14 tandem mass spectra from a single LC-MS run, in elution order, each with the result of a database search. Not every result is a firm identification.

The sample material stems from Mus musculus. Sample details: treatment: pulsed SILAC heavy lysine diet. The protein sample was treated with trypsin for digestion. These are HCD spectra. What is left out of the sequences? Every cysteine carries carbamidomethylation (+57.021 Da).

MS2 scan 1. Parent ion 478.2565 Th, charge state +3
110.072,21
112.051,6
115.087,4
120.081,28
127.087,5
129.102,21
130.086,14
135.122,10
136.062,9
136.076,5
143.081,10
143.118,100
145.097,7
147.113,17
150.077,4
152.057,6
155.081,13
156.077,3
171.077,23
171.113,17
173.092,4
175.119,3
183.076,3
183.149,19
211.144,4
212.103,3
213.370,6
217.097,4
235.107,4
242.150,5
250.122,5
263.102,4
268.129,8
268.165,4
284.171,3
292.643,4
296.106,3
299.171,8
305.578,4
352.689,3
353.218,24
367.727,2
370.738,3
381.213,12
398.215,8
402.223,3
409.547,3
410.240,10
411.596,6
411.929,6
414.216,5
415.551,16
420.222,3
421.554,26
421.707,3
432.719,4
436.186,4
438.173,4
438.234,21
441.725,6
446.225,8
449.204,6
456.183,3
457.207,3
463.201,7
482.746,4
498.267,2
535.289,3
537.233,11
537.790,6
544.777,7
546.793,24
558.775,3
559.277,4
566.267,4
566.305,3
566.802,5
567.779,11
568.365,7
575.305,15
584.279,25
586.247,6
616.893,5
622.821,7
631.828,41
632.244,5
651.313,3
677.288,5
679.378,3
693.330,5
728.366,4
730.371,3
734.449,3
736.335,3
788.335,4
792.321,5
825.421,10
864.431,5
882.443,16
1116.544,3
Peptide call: GLP[Oxidation]GPIGP[Oxidation]KGEGGHK, 0.75; or other, 0.25
Marked peaks:
imm H	110.072
internal GP-CO	127.087
y1-H2O	129.102
y1-NH3	130.086
internal P[Oxidation]G-CO	143.081
a2	143.118
y1	147.113
internal GP	155.081
internal P[Oxidation]G	171.077
b2	171.113
internal PI-CO	183.149
internal PI	211.144
internal P[Oxidation]K	242.150
internal P[Oxidation]GP	268.129
internal GPI	268.165
y2	284.171
y6²⁺	292.643
internal GP[Oxidation]K	299.171
internal LP[Oxidation]GP	381.213
y4	398.215
a5	410.240
b5-H2O	420.222
y13³⁺	421.554
y9-H2O²⁺	432.719
b5	438.234
y9²⁺	441.725
y10²⁺	498.267
b12²⁺	546.793
y6-H2O	566.267
y6	584.279
y13-H2O²⁺	622.821
y13²⁺	631.828
y8	825.421
y9-H2O	864.431
y9	882.443

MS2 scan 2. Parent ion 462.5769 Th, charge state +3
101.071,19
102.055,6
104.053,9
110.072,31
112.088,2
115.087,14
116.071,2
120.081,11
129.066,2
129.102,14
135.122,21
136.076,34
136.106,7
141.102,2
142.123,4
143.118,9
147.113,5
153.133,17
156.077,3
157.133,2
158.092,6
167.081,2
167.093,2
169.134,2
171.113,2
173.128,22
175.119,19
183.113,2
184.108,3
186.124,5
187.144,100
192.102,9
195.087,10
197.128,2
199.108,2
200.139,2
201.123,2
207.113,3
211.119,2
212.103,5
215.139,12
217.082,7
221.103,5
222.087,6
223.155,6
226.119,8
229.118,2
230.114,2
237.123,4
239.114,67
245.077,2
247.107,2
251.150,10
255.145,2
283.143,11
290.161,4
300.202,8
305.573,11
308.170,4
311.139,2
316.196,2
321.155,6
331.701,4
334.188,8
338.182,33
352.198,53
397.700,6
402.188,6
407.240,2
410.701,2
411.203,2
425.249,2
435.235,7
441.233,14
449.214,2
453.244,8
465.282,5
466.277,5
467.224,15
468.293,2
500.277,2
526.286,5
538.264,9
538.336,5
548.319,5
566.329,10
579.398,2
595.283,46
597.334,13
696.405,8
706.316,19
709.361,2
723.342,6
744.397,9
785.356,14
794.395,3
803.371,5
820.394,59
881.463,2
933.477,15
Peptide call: TLTHLPQGAEYR, 0.98
Marked peaks:
imm Q	101.071
imm E	102.055
imm H	110.072
imm R-NH3	112.088
internal GA	129.066
imm Y	136.076
y1-NH3	158.092
y1	175.119
a2	187.144
b2-H2O	197.128
internal TH-CO	211.119
b2	215.139
internal TH-H2O	221.103
internal HL-CO	223.155
internal PQ	226.119
internal TH	239.114
internal HL	251.150
y2-NH3	321.155
internal LTH-H2O	334.188
y2	338.182
internal LTH	352.198
y7-NH3²⁺	402.188
y7²⁺	410.701
y7²⁺ 13C	411.203
a4	425.249
b4-H2O	435.235
y3-H2O	449.214
b4	453.244
internal LTHL	465.282
y3	467.224
y4	538.264
a5	538.336
b5-H2O	548.319
b5	566.329
y5	595.283
y6-NH3	706.316
y6	723.342
y7-NH3	803.371
y7	820.394
y8	933.477

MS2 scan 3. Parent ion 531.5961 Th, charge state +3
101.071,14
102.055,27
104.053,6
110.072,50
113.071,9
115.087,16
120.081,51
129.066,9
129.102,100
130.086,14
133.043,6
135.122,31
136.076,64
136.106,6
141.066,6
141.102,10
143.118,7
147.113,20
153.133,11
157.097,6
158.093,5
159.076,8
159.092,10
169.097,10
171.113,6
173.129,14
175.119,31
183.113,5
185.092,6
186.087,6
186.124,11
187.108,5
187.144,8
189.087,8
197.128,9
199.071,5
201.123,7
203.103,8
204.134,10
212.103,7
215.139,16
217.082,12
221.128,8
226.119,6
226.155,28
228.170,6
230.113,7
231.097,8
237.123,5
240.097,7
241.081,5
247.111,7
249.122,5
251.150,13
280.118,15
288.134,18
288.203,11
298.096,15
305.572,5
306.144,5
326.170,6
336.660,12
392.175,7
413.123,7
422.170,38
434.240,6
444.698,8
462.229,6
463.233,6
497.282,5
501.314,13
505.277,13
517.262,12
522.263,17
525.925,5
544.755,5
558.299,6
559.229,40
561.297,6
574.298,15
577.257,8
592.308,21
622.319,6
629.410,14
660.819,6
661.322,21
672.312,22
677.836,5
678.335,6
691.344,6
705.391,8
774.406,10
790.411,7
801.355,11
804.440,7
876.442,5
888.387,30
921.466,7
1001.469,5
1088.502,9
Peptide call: KGTFASLSELHCDK, 0.99
Marked peaks:
imm E	102.055
imm H	110.072
imm F	120.081
y1-H2O	129.102
y1-NH3	130.086
imm C(cam)	133.043
y1	147.113
b2-NH3	169.097
b2	186.124
y4²⁺	280.118
internal GTF-H2O	288.134
internal GTF	306.144
y5²⁺	336.660
y6-H2O²⁺	392.175
internal HCD	413.123
y3	422.170
b4	434.240
y7²⁺	444.698
b5	505.277
precursor-NH3³⁺	525.925
y9²⁺	544.755
y4	559.229
b6-H2O	574.298
b6	592.308
y5	672.312
b7	705.391
b8-H2O	774.406
y6	801.355
y7	888.387
b9	921.466
y8	1001.469
y9	1088.502

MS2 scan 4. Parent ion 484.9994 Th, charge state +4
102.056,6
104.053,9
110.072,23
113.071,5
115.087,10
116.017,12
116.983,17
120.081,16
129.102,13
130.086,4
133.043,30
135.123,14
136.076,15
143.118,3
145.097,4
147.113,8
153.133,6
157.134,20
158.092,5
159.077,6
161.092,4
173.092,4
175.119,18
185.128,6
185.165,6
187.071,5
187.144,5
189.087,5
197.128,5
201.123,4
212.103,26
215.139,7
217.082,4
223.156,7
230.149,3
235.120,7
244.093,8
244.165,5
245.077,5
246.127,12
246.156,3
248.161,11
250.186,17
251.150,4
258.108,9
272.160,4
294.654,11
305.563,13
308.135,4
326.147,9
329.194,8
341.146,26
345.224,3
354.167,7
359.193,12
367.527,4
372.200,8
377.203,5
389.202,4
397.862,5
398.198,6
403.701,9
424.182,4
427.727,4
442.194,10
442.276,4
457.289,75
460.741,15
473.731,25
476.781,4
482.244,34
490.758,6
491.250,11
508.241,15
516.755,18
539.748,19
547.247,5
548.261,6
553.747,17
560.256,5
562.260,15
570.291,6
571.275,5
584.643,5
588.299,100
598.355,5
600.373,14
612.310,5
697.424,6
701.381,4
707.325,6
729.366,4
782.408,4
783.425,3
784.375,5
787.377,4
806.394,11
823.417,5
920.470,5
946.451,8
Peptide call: STHPHFVRCIIPNETK picked at isotope +1, 0.45; or STHPHFVRCLIPNETK picked at isotope +1, 0.45
Marked peaks, taking the likeliest candidate:
imm E	102.056
imm H	110.072
imm F	120.081
y1-H2O	129.102
y1-NH3	130.086
imm C(cam)	133.043
y1	147.113
a2	161.092
b2	189.087
b4²⁺	212.103
y2-H2O	230.149
y4²⁺	246.127
y2	248.161
y5²⁺	294.654
b3-H2O	308.135
b3	326.147
internal PNE	341.146
b6²⁺	354.167
y3-H2O	359.193
y3	377.203
b7²⁺	403.701
internal PNET	442.194
y4	491.250
b5	560.256
y5-H2O	570.291
y5-NH3	571.275
y5	588.299
y6	701.381
b6	707.325
b7	806.394

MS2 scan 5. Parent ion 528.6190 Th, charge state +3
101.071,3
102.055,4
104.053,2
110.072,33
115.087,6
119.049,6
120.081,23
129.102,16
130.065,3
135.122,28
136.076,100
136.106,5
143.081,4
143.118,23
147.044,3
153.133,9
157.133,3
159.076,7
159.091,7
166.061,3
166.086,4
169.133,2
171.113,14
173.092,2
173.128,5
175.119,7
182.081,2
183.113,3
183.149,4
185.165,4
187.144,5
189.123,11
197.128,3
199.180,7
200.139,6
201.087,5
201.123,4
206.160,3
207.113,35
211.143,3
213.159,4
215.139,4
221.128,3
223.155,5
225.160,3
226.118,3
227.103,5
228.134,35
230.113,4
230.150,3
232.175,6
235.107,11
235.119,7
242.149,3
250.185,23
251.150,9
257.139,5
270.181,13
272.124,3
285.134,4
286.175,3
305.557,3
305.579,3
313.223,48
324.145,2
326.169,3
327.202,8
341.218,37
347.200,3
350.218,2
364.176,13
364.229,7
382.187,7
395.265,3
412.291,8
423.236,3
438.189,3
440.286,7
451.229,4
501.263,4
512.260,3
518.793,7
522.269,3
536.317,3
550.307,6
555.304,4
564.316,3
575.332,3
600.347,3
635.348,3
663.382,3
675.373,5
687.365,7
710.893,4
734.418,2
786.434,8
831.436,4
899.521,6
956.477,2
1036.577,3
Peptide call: YAAELHLVHWNPK[Label:13C(6)], 0.99
Marked peaks:
imm E	102.055
imm H	110.072
y1-H2O	135.122
imm Y	136.076
y1-NH3	136.106
y1	153.133
imm W	159.091
a2	207.113
y2-H2O	232.175
b2	235.107
y2	250.185
internal AAE	272.124
y3-NH3	347.200
internal HLV	350.218
y3	364.229
internal HWN	438.189
internal AELH	451.229
y8²⁺	518.793
y4	550.307
y9²⁺	575.332
y11²⁺	675.373
y5	687.365
y12²⁺	710.893
y6	786.434
y7	899.521
y8	1036.577

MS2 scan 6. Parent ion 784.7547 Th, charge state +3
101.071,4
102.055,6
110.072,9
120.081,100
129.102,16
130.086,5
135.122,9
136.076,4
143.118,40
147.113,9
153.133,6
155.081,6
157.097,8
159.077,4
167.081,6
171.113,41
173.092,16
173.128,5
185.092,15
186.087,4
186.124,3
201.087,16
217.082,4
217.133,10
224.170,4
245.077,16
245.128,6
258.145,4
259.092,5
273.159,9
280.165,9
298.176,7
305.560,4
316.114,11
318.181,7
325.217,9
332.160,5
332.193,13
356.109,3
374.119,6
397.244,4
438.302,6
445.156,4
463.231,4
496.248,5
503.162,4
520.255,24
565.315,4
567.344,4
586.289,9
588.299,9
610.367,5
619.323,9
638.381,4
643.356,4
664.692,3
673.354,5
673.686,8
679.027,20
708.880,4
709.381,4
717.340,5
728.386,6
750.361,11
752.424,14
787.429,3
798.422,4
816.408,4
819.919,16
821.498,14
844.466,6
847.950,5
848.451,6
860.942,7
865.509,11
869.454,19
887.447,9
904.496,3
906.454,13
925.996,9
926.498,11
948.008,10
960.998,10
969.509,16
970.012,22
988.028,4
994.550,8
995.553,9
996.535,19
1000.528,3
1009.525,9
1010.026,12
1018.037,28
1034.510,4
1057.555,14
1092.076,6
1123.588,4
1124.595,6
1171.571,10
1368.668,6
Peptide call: AVFPSIVGRPR[Deamidated]HQGVMVGMGQK, 0.50; or AVFPSIVGR[Deamidated]PRHQGVMVGMGQK, 0.35
Marked peaks, taking the likeliest candidate:
imm Q	101.071
imm H	110.072
imm F	120.081
y1-H2O	129.102
y1-NH3	130.086
a2	143.118
y1	147.113
internal VG	157.097
internal PS-H2O	167.081
b2	171.113
internal PS	185.092
internal QG	186.087
internal FP-CO	217.133
internal FP	245.128
y2-NH3	258.145
internal PSI-H2O	280.165
internal PSI	298.176
b3	318.181
internal FPS	332.160
y3	332.193
internal PSIV	397.244
y4	463.231
y5	520.255
y11²⁺	586.289
internal PSIVGR	610.367
y6	619.323
y19³⁺	679.027
y7	750.361
y15²⁺	819.919
y16-NH3²⁺	860.942
y16²⁺	869.454
y9	906.454
y17²⁺	925.996
y17²⁺ 13C	926.498
y18-NH3²⁺	960.998
y18²⁺	969.509
y18²⁺ 13C	970.012
y19-NH3²⁺	1009.525
y19-NH3²⁺ 13C	1010.026
y19²⁺	1018.037
y10	1034.510
y11	1171.571

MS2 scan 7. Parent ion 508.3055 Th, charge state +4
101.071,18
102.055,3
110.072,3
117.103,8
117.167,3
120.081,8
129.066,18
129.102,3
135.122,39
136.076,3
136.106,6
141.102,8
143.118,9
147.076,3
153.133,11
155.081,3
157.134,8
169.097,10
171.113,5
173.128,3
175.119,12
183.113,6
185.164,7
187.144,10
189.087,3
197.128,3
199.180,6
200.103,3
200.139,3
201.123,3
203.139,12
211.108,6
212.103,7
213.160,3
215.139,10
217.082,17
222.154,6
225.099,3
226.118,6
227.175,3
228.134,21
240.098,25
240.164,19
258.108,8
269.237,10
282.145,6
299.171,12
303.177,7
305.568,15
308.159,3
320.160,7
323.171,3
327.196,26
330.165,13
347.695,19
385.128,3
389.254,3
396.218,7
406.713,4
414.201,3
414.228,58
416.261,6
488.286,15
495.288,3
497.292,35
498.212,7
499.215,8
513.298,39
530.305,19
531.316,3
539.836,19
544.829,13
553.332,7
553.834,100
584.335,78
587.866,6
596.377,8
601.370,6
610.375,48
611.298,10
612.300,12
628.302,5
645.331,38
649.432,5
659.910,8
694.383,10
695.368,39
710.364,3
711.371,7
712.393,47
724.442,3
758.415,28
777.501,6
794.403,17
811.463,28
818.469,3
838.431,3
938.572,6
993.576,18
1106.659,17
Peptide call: K[Label:13C(6)]K[Label:13C(6)]PAGPSVSELIVQAVSSSK[Label:13C(6)], 0.99
Marked peaks:
imm Q	101.071
imm E	102.055
internal AG	129.066
b2²⁺	135.122
y1-NH3	136.106
internal PA-CO	141.102
internal AV-CO	143.118
y1	153.133
internal GP	155.081
internal PA	169.097
internal AV	171.113
internal IV-CO	185.164
internal SE-CO	189.087
internal LI-CO	199.180
internal QA	200.103
internal VQ-CO	200.139
internal IV	213.160
internal SE	217.082
y2-H2O	222.154
internal PAG	226.118
internal LI	227.175
internal VQ	228.134
y2	240.164
b2	269.237
internal VQA	299.171
internal PAGP	323.171
y3	327.196
internal SEL	330.165
y7-H2O²⁺	347.695
b8²⁺	389.254
y4-H2O	396.218
y4	414.228
b10-H2O²⁺	488.286
y5-H2O	495.288
b10²⁺	497.292
y5	513.298
b11-H2O²⁺	544.829
b11²⁺	553.834
y6	584.335
b12-H2O²⁺	601.370
b12²⁺	610.375
b13²⁺	659.910
y7-H2O	694.383
y7-NH3	695.368
y7	712.393
b8	777.501
y8	811.463
b10	993.576
b11	1106.659

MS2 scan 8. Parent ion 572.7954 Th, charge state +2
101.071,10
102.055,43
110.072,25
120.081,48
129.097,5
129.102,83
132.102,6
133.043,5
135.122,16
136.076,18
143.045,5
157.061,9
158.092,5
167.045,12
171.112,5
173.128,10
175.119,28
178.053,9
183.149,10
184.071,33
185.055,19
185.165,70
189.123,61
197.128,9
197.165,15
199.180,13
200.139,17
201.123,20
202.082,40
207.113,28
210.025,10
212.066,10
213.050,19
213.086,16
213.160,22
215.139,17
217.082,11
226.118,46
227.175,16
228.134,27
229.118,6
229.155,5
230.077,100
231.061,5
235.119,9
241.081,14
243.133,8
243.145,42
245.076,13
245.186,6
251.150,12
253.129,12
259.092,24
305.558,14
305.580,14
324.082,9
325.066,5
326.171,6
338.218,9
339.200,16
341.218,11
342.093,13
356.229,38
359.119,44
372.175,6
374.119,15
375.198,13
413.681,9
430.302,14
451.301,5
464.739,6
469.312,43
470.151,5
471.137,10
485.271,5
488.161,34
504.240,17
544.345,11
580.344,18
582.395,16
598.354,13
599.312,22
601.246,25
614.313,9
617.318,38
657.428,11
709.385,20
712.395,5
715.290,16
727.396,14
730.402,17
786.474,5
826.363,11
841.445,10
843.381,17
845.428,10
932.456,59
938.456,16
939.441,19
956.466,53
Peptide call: NDEELNKLLG, 0.99
Marked peaks:
imm E	102.055
y2-H2O	171.112
y2	189.123
a2	202.082
b2-H2O	212.066
b2-NH3	213.050
b2	230.077
b3-NH3	342.093
internal LNK	356.229
b3	359.119
internal EEL	372.175
internal DEE	374.119
b7-NH3²⁺	413.681
y4	430.302
internal LNKL	469.312
b4-H2O	470.151
b4-NH3	471.137
internal ELNK	485.271
b4	488.161
y5	544.345
b5	601.246
y6	657.428
b6	715.290
y7	786.474
b7-NH3	826.363
b7	843.381
b8-H2O	938.456
b8-NH3	939.441
b8	956.466

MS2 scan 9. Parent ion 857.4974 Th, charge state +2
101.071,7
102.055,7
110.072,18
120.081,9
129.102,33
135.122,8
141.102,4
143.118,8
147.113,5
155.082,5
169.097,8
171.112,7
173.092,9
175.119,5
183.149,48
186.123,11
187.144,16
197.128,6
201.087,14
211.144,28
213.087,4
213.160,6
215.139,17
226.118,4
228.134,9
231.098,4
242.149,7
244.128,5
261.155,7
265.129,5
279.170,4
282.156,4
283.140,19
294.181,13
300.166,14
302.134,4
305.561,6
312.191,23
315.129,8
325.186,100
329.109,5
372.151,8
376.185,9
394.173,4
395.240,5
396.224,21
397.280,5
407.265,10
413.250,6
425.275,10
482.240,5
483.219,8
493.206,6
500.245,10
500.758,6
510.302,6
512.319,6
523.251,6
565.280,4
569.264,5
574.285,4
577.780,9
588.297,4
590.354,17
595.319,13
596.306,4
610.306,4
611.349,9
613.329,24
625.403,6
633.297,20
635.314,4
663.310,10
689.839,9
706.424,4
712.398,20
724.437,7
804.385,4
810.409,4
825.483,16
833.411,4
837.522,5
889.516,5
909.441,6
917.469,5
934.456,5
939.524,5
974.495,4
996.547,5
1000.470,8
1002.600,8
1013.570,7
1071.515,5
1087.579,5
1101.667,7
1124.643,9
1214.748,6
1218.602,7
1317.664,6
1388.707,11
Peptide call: AENGKLVINGKPITIF, 0.99
Marked peaks:
imm E	102.055
imm F	120.081
a2	173.092
b2	201.087
y2	279.170
internal PIT-H2O	294.181
internal NGK	300.166
internal PIT	312.191
b3	315.129
b4	372.151
internal NGKL	413.250
internal PITI	425.275
b5-H2O	482.240
b5-NH3	483.219
b5	500.245
y5	590.354
b6-H2O	595.319
b6-NH3	596.306
b12²⁺	611.349
b6	613.329
b7	712.398
b8	825.483
y8	889.516
b9	939.524
b10	996.547
y9	1002.600
y10	1101.667
b11	1124.643
y11	1214.748

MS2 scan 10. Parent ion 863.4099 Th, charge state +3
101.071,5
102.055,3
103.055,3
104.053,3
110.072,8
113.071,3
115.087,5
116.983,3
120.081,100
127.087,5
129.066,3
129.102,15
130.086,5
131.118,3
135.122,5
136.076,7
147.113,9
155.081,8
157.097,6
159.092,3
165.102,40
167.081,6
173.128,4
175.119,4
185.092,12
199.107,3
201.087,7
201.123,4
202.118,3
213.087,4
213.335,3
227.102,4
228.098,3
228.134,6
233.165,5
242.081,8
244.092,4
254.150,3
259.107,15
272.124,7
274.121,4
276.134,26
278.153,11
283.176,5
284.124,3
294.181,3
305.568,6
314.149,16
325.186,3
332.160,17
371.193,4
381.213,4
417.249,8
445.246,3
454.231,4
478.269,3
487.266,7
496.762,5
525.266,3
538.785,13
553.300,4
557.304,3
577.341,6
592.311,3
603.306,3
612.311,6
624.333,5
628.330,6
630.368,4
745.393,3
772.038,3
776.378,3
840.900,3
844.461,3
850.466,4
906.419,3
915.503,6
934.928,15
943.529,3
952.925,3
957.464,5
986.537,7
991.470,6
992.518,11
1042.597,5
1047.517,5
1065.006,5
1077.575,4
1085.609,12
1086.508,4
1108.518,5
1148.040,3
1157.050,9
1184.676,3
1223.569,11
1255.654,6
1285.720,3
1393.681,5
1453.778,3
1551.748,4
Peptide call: FQPSFIGMESAGIHETTYNSIMK, 0.99
Marked peaks:
imm Q	101.071
imm E	102.055
imm M	104.053
imm H	110.072
imm F	120.081
y1-H2O	129.102
y1-NH3	130.086
imm Y	136.076
y1	147.113
b2-NH3	259.107
b2	276.134
y2	278.153
internal PSF-H2O	314.149
internal PSF	332.160
internal PSFI	445.246
y4	478.269
y5	592.311
y14²⁺	776.378
y15²⁺	840.900
y16²⁺	906.419
y17²⁺	934.928
y8	957.464
y18²⁺	991.470
y19²⁺	1065.006
y9	1086.508
y20²⁺	1108.518
y21-H2O²⁺	1148.040
y21²⁺	1157.050
y10	1223.569
y12	1393.681
y14	1551.748

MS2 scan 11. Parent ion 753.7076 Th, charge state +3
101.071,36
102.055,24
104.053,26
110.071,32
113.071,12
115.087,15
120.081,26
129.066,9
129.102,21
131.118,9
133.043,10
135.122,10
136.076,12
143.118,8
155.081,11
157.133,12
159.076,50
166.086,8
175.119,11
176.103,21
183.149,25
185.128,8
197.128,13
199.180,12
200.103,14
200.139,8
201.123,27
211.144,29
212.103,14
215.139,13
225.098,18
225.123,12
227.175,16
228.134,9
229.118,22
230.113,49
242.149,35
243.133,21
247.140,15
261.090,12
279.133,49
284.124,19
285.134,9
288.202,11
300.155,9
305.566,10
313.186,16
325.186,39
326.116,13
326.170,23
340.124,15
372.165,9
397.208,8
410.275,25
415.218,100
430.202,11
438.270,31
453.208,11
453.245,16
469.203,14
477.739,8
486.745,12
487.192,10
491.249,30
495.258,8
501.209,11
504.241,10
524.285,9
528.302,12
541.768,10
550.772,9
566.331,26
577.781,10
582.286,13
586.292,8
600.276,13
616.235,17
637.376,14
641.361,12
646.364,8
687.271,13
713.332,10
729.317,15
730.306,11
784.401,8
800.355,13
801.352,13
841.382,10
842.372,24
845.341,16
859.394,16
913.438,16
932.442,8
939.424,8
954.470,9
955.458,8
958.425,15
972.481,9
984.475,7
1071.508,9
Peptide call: QNKDLMELQALIDSHFEAR[Deamidated], 0.40; or other, 0.60
Marked peaks:
a1	101.071
imm E	102.055
imm M	104.053
imm H	110.071
imm F	120.081
y1-NH3	159.076
y1	176.103
b2-H2O	225.098
y2-NH3	230.113
y2	247.140
internal LQA	313.186
internal DSH	340.124
internal SHF	372.165
b7²⁺	430.202
internal IDSH	453.208
b4-NH3	469.203
b8-H2O²⁺	477.739
b8²⁺	486.745
internal DSHF	487.192
internal SHFE	501.209
b9-H2O²⁺	541.768
b9²⁺	550.772
b10-NH3²⁺	577.781
b5-NH3	582.286
b10²⁺	586.292
b6-NH3	713.332
b7-H2O	841.382
b7-NH3	842.372
y7-NH3	845.341
b7	859.394
b8-H2O	954.470
b8-NH3	955.458
y8-NH3	958.425
b8	972.481
y9-NH3	1071.508

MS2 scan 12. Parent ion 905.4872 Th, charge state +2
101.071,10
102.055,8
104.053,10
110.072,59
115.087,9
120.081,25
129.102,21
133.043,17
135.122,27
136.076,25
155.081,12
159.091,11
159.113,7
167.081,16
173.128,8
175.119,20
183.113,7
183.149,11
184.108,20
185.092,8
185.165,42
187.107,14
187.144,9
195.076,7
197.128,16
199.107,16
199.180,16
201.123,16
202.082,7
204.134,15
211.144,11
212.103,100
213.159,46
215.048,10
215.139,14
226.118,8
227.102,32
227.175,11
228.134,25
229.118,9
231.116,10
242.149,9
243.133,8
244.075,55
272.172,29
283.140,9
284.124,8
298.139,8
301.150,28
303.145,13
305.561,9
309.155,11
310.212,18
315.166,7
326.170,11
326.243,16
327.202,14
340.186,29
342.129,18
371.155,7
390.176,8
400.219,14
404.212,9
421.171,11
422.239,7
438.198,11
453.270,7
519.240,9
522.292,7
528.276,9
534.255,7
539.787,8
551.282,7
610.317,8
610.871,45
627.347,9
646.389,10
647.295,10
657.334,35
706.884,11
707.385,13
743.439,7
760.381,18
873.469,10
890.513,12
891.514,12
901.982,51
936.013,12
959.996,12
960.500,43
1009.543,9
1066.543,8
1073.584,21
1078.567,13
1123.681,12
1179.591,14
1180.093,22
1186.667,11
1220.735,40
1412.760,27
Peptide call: VSPNPELLSLLQN[Deamidated]AEGK, 0.80; or VSNPPELLSLLQN[Deamidated]AEGK, 0.05
Marked peaks, taking the likeliest candidate:
imm Q	101.071
imm E	102.055
y1-H2O	129.102
a2	159.113
b2	187.107
y2	204.134
y3-H2O	315.166
y4	404.212
y5	519.240
y6	647.295
y13²⁺	706.884
y13²⁺ 13C	707.385
y7	760.381
y8	873.469
y9	960.500
y10	1073.584
y11	1186.667
y13	1412.760

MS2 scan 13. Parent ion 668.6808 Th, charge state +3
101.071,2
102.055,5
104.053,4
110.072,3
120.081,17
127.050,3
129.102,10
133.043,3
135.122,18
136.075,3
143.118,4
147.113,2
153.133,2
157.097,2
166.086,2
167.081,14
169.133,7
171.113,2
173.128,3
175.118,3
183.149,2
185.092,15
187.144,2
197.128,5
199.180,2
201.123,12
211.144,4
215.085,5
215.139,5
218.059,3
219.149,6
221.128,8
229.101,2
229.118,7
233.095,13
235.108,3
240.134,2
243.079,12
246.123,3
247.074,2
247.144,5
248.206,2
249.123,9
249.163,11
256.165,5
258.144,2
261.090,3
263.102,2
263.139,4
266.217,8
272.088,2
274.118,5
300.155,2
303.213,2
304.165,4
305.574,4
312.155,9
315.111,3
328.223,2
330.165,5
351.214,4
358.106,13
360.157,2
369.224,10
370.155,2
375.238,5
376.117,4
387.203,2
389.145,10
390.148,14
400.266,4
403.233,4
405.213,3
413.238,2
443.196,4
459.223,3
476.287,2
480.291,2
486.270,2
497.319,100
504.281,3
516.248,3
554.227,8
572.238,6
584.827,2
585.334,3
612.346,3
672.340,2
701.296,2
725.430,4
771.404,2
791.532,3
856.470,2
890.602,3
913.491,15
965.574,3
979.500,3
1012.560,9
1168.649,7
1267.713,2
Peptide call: EMDLTFVGVVGMLDPPRK, 0.99
Marked peaks:
a1	102.055
imm M	104.053
imm F	120.081
y1-H2O	129.102
y1	147.113
internal VG	157.097
internal LT-CO	187.144
internal LT-H2O	197.128
internal DL-CO	201.123
internal LT	215.139
internal FV-CO	219.149
internal TF-CO	221.128
internal DL	229.118
a2	233.095
b2-H2O	243.079
internal MD	247.074
internal FV	247.144
internal TF	249.123
y4²⁺	249.163
internal VGV	256.165
b2	261.090
y2	303.213
internal FVG	304.165
internal DLT-H2O	312.155
internal DLT	330.165
internal PPR	351.214
b3-H2O	358.106
internal MDL	360.157
b3	376.117
internal VVGM	387.203
y3	400.266
internal FVGV	403.233
internal TFVG	405.213
y4-NH3	480.291
y4	497.319
b5-H2O	572.238
y11²⁺	584.827
y11²⁺ 13C	585.334
y5	612.346
y6	725.430
y7	856.470
y8	913.491
y9	1012.560
y11	1168.649
y12	1267.713

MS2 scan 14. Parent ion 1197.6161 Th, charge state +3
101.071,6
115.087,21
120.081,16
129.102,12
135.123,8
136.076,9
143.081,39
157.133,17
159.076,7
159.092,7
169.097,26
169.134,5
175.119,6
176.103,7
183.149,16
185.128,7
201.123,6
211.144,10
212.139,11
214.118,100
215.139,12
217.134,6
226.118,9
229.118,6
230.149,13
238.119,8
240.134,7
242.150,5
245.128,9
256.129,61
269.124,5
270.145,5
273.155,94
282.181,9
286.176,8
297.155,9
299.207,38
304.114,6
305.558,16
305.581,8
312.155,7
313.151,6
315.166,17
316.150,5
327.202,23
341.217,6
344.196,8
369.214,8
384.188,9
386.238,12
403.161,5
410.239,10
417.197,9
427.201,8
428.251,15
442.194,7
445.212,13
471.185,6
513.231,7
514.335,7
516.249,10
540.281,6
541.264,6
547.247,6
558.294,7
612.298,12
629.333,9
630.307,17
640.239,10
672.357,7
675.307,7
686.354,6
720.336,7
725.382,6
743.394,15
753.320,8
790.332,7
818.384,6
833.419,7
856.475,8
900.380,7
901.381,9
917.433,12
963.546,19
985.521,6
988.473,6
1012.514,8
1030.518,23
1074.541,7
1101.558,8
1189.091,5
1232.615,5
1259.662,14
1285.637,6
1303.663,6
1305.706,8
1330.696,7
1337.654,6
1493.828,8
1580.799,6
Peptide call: AAAITSDLLESLGRDGHFTLFAPTN[Deamidated]EAFEKLPR picked at isotope +2, 0.75; or AAAITSDLLESLGRDGHFTLFAPTNEAFEKLPR picked at isotope +3, 0.10
Marked peaks, taking the likeliest candidate:
a2	115.087
imm F	120.081
b2	143.081
y1	175.119
b3	214.118
internal APT	270.145
internal AIT	286.176
a4	299.207
internal TSD	304.114
internal SDL	316.150
b4	327.202
b5-H2O	410.239
internal ITSD	417.197
b5	428.251
b7-H2O	612.298
b7	630.307
b8-H2O	725.382
b8	743.394
b9	856.475
b10	985.521
y11-NH3	1285.637